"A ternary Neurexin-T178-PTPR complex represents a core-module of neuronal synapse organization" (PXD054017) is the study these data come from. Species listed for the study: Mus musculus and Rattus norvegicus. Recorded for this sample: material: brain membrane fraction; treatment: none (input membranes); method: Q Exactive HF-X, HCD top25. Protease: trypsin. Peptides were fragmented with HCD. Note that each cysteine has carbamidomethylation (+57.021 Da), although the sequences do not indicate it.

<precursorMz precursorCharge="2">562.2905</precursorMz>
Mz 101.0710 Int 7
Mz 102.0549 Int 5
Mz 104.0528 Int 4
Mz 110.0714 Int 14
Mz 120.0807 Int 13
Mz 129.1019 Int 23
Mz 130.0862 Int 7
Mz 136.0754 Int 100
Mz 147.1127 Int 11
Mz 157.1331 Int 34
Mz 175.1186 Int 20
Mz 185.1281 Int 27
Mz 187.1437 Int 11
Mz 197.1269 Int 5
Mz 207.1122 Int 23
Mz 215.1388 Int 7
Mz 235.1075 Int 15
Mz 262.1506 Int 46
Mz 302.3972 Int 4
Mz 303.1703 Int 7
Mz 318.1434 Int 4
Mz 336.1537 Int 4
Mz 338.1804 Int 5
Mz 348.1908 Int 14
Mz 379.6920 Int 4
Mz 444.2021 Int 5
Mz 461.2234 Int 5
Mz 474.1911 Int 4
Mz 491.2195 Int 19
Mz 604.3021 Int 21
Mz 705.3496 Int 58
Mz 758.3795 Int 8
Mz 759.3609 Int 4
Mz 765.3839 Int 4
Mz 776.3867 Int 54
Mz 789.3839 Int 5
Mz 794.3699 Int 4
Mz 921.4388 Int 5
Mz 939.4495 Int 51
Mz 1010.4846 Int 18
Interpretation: LAYATINDSR (confidence 99%)
Mods: none
Share of listed intensity explained: 83%
Observed mass: 1122.566 Da
Order not shown by the fragments: N7-D8
Peak identities: 136.0754: Y immonium, 705.3496: y6, 776.3867: y7, 939.4495: y8, 262.1506: y2, 157.1331: a2, 185.1281: b2, 207.1122: internal AY-CO, 604.3021: y5, 175.1186: y1, 491.2195: y4, 1010.4846: y9, 235.1075: internal AY, 348.1908: b3, 187.1437: internal TI-CO, 758.3795: y7-H2O, 215.1388: internal TI, 921.4388: y8-H2O, 444.2021: internal TIND, 197.1269: internal TI-H2O, 461.2234: y8-H2O++, 336.1537: internal YAT, 318.1434: internal YAT-H2O, 379.6920: y7-H2O++, 759.3609: y7-NH3, 474.1911: y4-NH3